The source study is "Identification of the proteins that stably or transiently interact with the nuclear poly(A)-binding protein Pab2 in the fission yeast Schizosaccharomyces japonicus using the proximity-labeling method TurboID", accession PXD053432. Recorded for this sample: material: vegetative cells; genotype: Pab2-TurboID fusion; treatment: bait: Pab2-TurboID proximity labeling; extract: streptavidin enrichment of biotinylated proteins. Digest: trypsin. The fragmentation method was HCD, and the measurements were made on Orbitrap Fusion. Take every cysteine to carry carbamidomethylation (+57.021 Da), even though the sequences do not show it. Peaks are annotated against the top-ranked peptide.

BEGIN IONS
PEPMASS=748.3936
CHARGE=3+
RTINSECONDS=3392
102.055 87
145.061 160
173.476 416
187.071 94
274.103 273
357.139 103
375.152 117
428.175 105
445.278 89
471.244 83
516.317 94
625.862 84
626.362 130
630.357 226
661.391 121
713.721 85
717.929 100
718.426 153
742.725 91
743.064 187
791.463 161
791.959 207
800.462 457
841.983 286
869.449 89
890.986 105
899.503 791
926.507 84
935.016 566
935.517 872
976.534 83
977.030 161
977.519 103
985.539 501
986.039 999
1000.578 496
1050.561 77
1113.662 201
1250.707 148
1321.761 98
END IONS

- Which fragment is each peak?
  102.055 [E immonium], 145.061 [b2], 187.071 [internal GE], 274.103 [b3], 357.139 [b4-H2O], 375.152 [b4], 428.175 [b5-H2O], 445.278 [y4], 516.317 [y5], 625.862 [y12^2], 626.362 [y12^2 iso1], 630.357 [y6], 661.391 [y13^2], 717.929 [y14^2], 718.426 [y14^2 iso1], 742.725 [precursor-NH3^3], 743.064 [precursor-NH3^3 iso1], 791.463 [y15^2], 791.959 [y15^2 iso1], 800.462 [y8], 841.983 [y16^2], 890.986 [y17-NH3^2], 899.503 [y17^2], 926.507 [y18-NH3^2], 935.016 [y18^2], 935.517 [y18^2 iso1], 976.534 [y19-H2O^2], 977.030 [y19-NH3^2], 985.539 [y19^2], 986.039 [y19^2 iso1], 1000.578 [y10], 1113.662 [y11], 1250.707 [y12], 1321.761 [y13]

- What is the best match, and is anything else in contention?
  SGETADTFIAHLTVGINAGQLK (99%)

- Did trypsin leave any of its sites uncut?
  None present.

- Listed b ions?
  b2, b3 and b4.

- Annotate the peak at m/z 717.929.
  m/z 717.929: y14^2, the last 14 residues (IAHLTVGINAGQLK), charge 2+.

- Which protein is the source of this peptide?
  phosphopyruvate hydratase (SJAG_02369, B6K2A1), residues 543 to 564; the same sequence is also encoded elsewhere (other genes: 2).